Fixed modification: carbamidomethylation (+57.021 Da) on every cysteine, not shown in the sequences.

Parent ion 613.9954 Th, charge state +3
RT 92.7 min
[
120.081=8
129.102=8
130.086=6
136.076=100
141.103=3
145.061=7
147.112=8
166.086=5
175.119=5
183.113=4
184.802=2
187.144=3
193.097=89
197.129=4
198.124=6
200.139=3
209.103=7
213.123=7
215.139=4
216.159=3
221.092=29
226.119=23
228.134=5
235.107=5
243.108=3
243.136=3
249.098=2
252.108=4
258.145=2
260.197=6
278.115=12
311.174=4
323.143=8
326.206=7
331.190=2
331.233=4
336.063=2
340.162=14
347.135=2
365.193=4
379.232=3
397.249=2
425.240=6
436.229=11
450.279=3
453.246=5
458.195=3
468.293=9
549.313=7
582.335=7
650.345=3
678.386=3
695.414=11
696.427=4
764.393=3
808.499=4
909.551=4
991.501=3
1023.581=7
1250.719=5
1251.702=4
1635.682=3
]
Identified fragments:
147.11 y_1 +K
260.20 y_2 +I
331.23 y_3 +A
468.29 y_4 +H
582.34 y_5 +N
695.41 y_6 +L
808.50 y_7 +I
909.55 y_8 +T
1250.72 y_11 +NLN
221.09 b_2 +GY
278.12 b_3 +G
129.10 y_1-18
130.09 y_1-17
450.28 y_4-18
678.39 y_6-17
347.14 b_4-18
193.10 a_2
145.06 GS internal
187.14 TI-28 internal
197.13 TI-18 internal
198.12 PQ-28 internal
200.14 NL-28 internal
209.10 HA internal
215.14 TI internal
226.12 PQ internal
228.13 NL internal
243.11 QN internal
252.11 NH internal
340.16 PQN internal
365.19 LNH internal
436.23 LNHA internal
453.25 PQNL internal
136.08 Imm-Y
Matches: {"GYGSPQNLNTILNHAIK": "confident, 99%"}
Chemical formula: C81H130N24O25; Mass error: +0.3 ppm; Share of listed intensity explained: 77%; Bond coverage: 11 of 16; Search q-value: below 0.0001; Source protein: Immunity protein 53 (PMI1129, B4EVS3); Residues: 73-89; Measured neutral mass: 1838.964 Da

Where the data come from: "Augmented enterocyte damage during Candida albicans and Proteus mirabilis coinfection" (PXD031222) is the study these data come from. Species listed for the study: Candida albicans and Proteus mirabilis HI4320. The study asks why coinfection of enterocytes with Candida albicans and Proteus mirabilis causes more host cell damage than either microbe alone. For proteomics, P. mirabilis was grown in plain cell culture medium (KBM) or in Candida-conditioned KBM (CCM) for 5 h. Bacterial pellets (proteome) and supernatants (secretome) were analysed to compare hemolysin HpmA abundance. Digestion: trypsin. The spectra were recorded on Q Exactive HF.